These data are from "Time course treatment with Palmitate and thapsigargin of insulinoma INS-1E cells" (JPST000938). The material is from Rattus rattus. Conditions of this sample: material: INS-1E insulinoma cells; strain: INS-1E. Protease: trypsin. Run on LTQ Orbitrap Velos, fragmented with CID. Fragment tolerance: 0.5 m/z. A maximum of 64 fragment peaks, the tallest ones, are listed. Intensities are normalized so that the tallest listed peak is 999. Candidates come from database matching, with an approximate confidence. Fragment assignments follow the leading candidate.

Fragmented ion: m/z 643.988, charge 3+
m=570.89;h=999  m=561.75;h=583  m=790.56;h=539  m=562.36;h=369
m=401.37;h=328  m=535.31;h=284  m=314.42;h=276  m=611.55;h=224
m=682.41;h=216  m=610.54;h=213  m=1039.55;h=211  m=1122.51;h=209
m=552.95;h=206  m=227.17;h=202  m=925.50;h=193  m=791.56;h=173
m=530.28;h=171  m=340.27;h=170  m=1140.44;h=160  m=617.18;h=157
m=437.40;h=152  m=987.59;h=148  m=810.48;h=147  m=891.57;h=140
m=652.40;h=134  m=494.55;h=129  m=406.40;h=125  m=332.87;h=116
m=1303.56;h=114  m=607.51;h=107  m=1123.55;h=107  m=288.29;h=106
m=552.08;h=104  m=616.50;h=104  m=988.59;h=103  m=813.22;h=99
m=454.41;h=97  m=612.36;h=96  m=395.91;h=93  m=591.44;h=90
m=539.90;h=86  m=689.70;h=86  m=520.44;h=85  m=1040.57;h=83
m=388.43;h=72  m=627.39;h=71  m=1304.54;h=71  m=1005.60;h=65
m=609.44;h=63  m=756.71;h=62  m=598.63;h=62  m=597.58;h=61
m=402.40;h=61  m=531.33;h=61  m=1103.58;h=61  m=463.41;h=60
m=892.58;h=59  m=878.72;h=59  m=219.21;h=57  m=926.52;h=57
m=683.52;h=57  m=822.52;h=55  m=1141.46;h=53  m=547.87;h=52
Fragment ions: y2 +LR = 288.29, y3 +I = 401.37, y4 +E = 530.28, y5 +P = 627.39, y5++ = 314.42, y6 +Y = 790.56, y6++ = 395.91, y7 +T = 891.57, y8 +N = 1005.60, b1 +(itraq8)-T = 406.40, b2 +E = 535.31, b3 +M(ox) = 682.41, b4 +Q = 810.48, b5 +D = 925.50, b5++ = 463.41, b6 +N = 1039.55, b6++ = 520.44, b7 +T = 1140.44, b7++ = 570.89, b8 +Y = 1303.56, b8++ = 652.40, b12++ = 878.72, y5-H2O = 609.44, y7-H2O++ = 437.40, y8-H2O = 987.59, y8-H2O++ = 494.55, y9-NH3 = 1103.58, y9-H2O++ = 552.08, b7-H2O++ = 561.75, y3 iso1 = 402.40, y4 iso1 = 531.33, b3 iso1 = 683.52, y6 iso1 = 791.56, y7 iso1 = 892.58, b5 iso1 = 926.52, y8-H2O iso1 = 988.59, b6 iso1 = 1040.57, b7 iso1 = 1141.46, b8 iso1 = 1304.54
Possible identities:
- (itraq8)-TEM(ox)QDNTYPEILR | confident
Modifications: an iTRAQ 8-plex tag on the N-terminus and oxidation on M3
Formula: C75[13C]7H132N21[15N]O29S
Calculated mass: 1928.9456 Da
Explained intensity: 68%
Measured neutral mass: 1928.942 Da
Order not shown by the fragments: none